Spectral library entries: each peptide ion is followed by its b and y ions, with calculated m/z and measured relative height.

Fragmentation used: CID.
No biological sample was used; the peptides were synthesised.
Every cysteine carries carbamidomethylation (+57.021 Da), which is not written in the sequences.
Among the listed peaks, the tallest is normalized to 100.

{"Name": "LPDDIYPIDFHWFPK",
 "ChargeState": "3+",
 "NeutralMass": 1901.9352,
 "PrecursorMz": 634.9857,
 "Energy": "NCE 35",
 "data": [[211.144,5,"b2"],[244.166,14,"y2"],[326.171,10,"b3"],[357.690,14,"y5++"],[391.234,10,"y3"],[431.224,52,"y6++"],[441.198,19,"b4"],[488.737,5,"y7++"],[554.282,14,"b5"],[577.313,29,"y4"],[593.806,67,"y9++"],[663.822,14,"b11++"],[675.338,76,"y10++"],[714.372,14,"y5"],[717.345,33,"b6"],[731.880,24,"y11++"],[756.862,14,"b12++"],[789.393,33,"y12++"],[830.396,19,"b13++"],[846.906,100,"y13++"],[861.441,10,"y6"],[895.433,76,"y14++"],[976.468,24,"y7"],[1042.509,24,"b9"],[1186.604,29,"y9"],[1189.578,5,"b10"]]}

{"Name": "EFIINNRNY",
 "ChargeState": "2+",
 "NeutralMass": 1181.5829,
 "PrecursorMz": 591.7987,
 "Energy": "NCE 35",
 "data": [[182.081,6,"y1"],[277.118,20,"b2"],[296.124,5,"y2"],[390.202,24,"b3"],[397.201,7,"y6++"],[444.240,3,"b7++"],[452.225,10,"y3"],[453.743,16,"y7++"],[501.262,25,"b8++"],[503.286,13,"b4"],[527.277,5,"y8++"],[566.268,32,"y4"],[617.329,3,"b5"],[680.311,100,"y5"],[731.372,2,"b6"],[793.395,70,"y6"],[887.473,6,"b7"],[906.479,21,"y7"],[1001.516,5,"b8"],[1053.548,1,"y8"]]}

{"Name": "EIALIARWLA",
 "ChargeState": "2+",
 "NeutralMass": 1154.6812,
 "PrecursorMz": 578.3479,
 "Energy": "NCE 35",
 "data": [[203.139,2,"y2"],[243.134,2,"b2"],[314.171,3,"b3"],[389.218,4,"y3"],[427.255,6,"b4"],[457.285,2,"y8++"],[477.282,20,"b8++"],[513.827,2,"y9++"],[533.824,100,"b9++"],[540.339,12,"b5"],[545.319,7,"y4"],[611.376,4,"b6"],[616.357,26,"y5"],[729.441,18,"y6"],[767.477,9,"b7"],[842.525,5,"y7"],[913.562,6,"y8"],[953.557,28,"b8"]]}

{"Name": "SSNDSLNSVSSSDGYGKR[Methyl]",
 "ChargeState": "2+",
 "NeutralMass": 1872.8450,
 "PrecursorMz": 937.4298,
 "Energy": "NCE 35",
 "data": [[317.230,2,"y2"],[374.251,5,"y3"],[404.141,4,"b4"],[485.733,1,"y9++"],[491.173,2,"b5"],[535.267,2,"y10++"],[537.314,3,"y4"],[578.783,2,"y11++"],[594.336,74,"y5"],[604.257,4,"b6"],[635.805,5,"y12++"],[692.347,6,"y13++"],[709.363,8,"y6"],[718.300,6,"b7"],[735.863,56,"y14++"],[793.376,5,"y15++"],[796.395,12,"y7"],[805.332,3,"b8"],[850.398,14,"y16++"],[883.427,26,"y8"],[893.914,3,"y17++"],[904.401,10,"b9"],[970.459,100,"y9"],[991.433,3,"b10"],[1069.527,23,"y10"],[1156.559,34,"y11"],[1270.602,36,"y12"],[1280.524,20,"b13"],[1383.686,7,"y13"],[1470.718,4,"y14"],[1500.609,1,"b15"],[1685.725,2,"b17"]]}

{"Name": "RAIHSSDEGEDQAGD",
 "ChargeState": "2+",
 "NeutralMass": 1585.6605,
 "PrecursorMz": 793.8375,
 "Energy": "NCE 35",
 "data": [[262.103,4,"y3"],[390.162,12,"y4"],[448.715,5,"b8++"],[505.189,3,"y5"],[541.747,3,"b10++"],[565.320,36,"b5"],[599.260,26,"b11++"],[634.231,1,"y6"],[652.353,6,"b6"],[663.289,67,"b12++"],[680.268,5,"y13++"],[691.253,5,"y7"],[698.808,100,"b13++"],[715.787,5,"y14++"],[727.319,33,"b14++"],[767.379,22,"b7"],[820.296,10,"y8"],[896.422,18,"b8"],[1022.354,5,"y10"],[1082.486,12,"b10"],[1197.513,29,"b11"],[1325.572,3,"b12"]]}